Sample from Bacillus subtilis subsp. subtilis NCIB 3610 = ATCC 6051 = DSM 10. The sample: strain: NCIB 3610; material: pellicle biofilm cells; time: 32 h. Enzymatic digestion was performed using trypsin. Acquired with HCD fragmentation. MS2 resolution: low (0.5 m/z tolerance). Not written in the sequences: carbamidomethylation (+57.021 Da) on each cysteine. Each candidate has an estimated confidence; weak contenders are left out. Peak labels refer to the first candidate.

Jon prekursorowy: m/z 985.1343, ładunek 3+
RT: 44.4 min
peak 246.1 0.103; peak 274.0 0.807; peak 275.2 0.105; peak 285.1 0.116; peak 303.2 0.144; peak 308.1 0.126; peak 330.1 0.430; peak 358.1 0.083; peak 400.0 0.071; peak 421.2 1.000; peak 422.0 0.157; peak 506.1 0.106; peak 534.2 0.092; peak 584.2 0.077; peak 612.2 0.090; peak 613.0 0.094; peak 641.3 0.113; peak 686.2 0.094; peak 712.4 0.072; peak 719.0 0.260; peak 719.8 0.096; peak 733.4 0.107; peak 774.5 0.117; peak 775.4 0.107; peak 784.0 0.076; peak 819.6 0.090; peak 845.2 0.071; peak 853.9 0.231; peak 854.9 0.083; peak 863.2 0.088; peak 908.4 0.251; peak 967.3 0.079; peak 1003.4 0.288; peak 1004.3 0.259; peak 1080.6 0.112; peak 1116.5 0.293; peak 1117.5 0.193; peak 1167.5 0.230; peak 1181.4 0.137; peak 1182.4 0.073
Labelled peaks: 303.2 is y(2), 774.5 is y(6), 845.2 is y(7), 1003.4 is y(9), 1116.5 is y(10), 641.3 is b(6), 712.4 is b(7), 534.2 is b(10)++, 1181.4 is b(11), 733.4 is b(13)++, 784.0 is b(14)++, 819.6 is b(15)++, 863.2 is b(16)++, 285.1 is y(2)-H2O, 853.9 is b(16)-H2O++, 1117.5 is y(10) isotope, 1182.4 is b(11) isotope
Best match: VDGTMHACGHDFHTASIIGTAMLLNQR, near certain, 99%
Calculated monoisotopic mass: 2952.3793 Da
Precursor error: +0.6 ppm
Species: Bacillus subtilis
Order not fixed by the main ion series: V1-H6, C8-H10, F12-H13, G19-T20, M22-N25, Q26-R27